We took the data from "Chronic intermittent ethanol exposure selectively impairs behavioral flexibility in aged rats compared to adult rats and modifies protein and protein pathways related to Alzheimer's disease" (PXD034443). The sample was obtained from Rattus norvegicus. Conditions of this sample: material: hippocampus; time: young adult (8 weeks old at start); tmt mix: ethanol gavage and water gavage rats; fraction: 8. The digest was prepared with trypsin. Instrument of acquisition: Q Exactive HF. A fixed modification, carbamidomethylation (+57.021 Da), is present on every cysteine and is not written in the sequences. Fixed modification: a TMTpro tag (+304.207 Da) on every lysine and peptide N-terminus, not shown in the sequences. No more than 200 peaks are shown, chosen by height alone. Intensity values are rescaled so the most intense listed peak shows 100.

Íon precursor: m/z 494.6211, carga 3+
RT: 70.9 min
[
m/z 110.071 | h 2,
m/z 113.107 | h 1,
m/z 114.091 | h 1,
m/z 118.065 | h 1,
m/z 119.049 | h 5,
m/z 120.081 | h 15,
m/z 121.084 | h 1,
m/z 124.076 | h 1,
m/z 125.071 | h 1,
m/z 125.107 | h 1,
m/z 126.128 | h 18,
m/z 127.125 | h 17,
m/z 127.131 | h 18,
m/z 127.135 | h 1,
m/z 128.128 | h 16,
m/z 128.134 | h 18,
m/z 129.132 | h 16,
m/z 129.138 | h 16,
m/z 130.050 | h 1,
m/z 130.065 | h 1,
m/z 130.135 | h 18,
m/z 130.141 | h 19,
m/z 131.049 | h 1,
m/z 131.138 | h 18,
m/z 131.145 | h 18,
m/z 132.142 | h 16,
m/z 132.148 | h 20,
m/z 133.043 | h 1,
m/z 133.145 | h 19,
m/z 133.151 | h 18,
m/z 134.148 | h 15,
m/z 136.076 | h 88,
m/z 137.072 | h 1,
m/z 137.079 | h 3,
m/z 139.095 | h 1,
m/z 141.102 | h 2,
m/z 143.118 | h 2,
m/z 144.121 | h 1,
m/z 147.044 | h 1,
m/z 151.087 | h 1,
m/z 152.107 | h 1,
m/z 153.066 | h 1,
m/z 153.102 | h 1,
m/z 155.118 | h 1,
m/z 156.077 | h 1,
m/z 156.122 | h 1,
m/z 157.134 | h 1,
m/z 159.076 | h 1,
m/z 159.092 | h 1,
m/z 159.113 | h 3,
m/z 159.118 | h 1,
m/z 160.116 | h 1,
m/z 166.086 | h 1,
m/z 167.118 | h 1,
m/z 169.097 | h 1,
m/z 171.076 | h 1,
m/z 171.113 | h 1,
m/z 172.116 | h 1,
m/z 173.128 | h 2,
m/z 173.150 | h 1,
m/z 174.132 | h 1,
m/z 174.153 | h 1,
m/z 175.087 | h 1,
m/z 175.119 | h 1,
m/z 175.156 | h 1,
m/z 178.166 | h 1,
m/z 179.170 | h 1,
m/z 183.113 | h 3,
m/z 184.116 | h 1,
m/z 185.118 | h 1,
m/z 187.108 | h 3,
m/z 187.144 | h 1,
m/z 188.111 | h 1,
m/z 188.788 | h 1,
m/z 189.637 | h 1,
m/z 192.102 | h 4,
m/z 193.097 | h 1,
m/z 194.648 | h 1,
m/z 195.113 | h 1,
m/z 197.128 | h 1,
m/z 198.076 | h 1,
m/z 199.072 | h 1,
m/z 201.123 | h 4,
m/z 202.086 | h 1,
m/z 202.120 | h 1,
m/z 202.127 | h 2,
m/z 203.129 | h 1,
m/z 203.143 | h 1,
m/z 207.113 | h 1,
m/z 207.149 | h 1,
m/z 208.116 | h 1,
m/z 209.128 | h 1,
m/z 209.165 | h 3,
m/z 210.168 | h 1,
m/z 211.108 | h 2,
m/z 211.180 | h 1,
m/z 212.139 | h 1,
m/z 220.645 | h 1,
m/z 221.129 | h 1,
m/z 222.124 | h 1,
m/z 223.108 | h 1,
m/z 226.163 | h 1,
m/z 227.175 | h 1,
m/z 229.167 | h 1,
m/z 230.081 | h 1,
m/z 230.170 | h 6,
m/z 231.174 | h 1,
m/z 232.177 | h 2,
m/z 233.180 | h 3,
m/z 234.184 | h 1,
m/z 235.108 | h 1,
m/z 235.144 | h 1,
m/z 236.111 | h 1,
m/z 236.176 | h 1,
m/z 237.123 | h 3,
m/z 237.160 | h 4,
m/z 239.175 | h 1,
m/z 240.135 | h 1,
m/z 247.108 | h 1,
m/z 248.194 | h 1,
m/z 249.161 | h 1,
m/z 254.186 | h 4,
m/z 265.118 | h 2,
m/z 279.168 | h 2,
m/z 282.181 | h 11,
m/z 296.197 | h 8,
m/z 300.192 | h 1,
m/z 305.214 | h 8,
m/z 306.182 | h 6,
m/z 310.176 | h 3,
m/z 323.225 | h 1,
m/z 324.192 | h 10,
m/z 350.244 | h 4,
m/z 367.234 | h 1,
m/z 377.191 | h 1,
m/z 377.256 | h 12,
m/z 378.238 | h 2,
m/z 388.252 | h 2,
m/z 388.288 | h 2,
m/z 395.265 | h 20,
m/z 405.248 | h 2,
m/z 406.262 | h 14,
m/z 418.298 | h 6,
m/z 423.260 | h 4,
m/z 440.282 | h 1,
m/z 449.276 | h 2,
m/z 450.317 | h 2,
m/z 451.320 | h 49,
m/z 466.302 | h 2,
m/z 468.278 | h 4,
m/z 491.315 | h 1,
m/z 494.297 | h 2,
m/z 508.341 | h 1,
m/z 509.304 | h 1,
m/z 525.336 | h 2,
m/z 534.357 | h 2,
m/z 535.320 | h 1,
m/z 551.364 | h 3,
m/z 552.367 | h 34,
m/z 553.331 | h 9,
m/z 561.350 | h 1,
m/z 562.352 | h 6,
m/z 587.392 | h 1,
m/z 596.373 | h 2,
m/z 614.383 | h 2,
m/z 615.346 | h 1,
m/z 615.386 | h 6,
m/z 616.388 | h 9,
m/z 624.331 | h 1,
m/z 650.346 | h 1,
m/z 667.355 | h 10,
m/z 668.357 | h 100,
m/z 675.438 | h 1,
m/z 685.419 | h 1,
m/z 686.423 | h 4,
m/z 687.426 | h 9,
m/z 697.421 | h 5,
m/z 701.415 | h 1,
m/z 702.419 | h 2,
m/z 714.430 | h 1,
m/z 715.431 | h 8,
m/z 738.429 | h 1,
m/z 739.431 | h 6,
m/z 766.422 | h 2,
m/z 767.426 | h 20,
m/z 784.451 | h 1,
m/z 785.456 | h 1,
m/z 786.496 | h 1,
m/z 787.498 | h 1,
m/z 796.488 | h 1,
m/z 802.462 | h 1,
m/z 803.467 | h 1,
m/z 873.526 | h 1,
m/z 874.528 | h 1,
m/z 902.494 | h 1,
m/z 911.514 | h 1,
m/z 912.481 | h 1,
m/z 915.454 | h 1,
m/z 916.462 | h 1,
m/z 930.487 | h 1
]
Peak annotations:
ion	m/z
F immonium	120.081
F immonium M+1	121.084
tag reporter	126.128
tag reporter	127.125
tag reporter	127.131
tag reporter	127.135
tag reporter	128.128
tag reporter	128.134
tag reporter	129.132
tag reporter	129.138
tag reporter	130.135
tag reporter	130.141
tag reporter	131.138
tag reporter	131.145
tag reporter	132.142
tag reporter	132.148
tag reporter	133.145
tag reporter	133.151
tag reporter	134.148
Y immonium	136.076
Y immonium M+1	137.079
y1^2	226.163
YT-28 internal	237.123
YT-18 internal	247.108
YT internal	265.118
cleaved tag	305.214
b1	406.262
y1	451.320
a2	525.336
y2-18	534.357
b2-18	535.320
y2	552.367
b2	553.331
b3-18	650.346
b3	668.357
y3-18	697.421
y3	715.431
a4	739.431
b4	767.426
y4-18	796.488
a5	902.494
y5-18	911.514
b5-18	912.481
b5	930.487
Peptide call: TFDVYTK (secure, 99%)
Monoisotopic mass: 1480.8423 Da; Share of listed intensity explained: 71%; Backbone bonds with an ion: 6 of 6; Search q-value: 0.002; Protein's organism: Rattus norvegicus; Order not fixed by the main ion series: none